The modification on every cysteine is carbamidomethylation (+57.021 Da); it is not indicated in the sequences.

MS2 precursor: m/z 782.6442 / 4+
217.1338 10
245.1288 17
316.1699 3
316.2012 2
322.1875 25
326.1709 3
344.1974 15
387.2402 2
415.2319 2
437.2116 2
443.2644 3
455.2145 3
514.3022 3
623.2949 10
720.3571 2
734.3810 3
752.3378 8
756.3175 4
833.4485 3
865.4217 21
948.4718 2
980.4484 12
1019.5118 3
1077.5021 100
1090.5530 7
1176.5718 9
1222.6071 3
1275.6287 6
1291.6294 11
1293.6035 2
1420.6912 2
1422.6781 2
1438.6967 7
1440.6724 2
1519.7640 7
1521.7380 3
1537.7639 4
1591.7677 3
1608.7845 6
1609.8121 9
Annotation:
322.1875	y(2) +FR
437.2116	y(3) +D
623.2949	y(4) +W
752.3378	y(5) +E
865.4217	y(6) +L
980.4484	y(7) +D
1077.5021	y(8) +P
1176.5718	y(9) +V
1275.6287	y(10) +V
1519.7640	y(12) +PF
734.3810	b(7)
833.4485	b(8) +V
948.4718	b(9) +D
1019.5118	b(10) +A
1090.5530	b(11) +A
1291.6294	b(14) +SGG
1438.6967	b(15) +F
1537.7639	b(16) +V
1608.7845	b(17) +A
1420.6912	b(15)-H2O
217.1338	internal PF-CO
245.1288	internal PF
326.1709	internal PDL
344.1974	internal PFV
415.2319	internal FVAP
443.2644	internal PFVV
455.2145	internal PDLE
756.3175	internal PDLEWD
Likeliest peptide: GLDTPIHVDAASGGFVAPFVVPDLEWDFR
Confidence: 0.99
Lower-ranked matches: none
Chemical formula: C146H211N35O42
Calculated monoisotopic mass: 3126.5451 Da
Share of listed intensity explained: 89%
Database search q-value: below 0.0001
Species: Sordaria macrospora
Measured neutral mass: 3126.548 Da
Order not shown by the fragments: G1-H7, S12-G14, P18-F19, F28-R29

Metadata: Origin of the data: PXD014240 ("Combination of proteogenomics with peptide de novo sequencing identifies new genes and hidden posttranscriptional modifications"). Species: Sordaria macrospora. Enzyme used for proteolysis: trypsin.